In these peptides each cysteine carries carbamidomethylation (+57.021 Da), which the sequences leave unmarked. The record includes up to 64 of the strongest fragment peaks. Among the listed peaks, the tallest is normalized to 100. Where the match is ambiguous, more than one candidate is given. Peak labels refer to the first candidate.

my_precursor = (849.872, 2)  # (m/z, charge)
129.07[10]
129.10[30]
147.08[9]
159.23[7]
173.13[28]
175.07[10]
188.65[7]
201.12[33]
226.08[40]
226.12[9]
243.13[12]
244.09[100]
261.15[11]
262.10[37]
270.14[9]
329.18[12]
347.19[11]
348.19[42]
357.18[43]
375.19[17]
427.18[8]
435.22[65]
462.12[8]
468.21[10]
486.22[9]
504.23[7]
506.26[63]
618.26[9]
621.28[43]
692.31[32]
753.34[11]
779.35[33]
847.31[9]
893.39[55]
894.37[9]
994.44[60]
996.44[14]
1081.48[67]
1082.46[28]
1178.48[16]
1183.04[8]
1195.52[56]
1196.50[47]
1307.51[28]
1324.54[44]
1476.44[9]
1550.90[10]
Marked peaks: 261.15 (y2 +NK), 348.19 (y3 +S), 435.22 (y4 +S), 506.26 (y5 +A), 621.28 (y6 +D), 692.31 (y7 +A), 779.35 (y8 +S), 893.39 (y9 +N), 994.44 (y10 +T), 1081.48 (y11 +S), 1195.52 (y12 +N), 1324.54 (y13 +E), 175.07 (b2 +SS), 262.10 (b3 +S), 375.19 (b4 +L), 504.23 (b5 +E), 618.26 (b6 +N), 129.10 (y1-H2O), 1178.48 (y12-NH3), 1307.51 (y13-NH3), 244.09 (b3-H2O), 357.18 (b4-H2O), 486.22 (b5-H2O), 147.08 (a2), 347.19 (a4), 173.13 (internal SL-CO), 201.12 (internal SL), 243.13 (internal LE)
Putative peptide: SSSLENSTNSADASSNK (prob. 99%)
Calculated monoisotopic mass: 1697.7340 Da
Organism: Homo sapiens
Neutral mass: 1697.729 Da
Order not shown by the fragments: N16-K17

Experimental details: The sample was obtained from Homo sapiens. Sample details: strain: primary erythroid progenitor (CFU-E) cells; material: whole cell lysate; clinical group: healthy donor; treatment: unstimulated, growth factor deprived; method: label-free LC-MS/MS, Q Exactive. Fragmentation mode: HCD.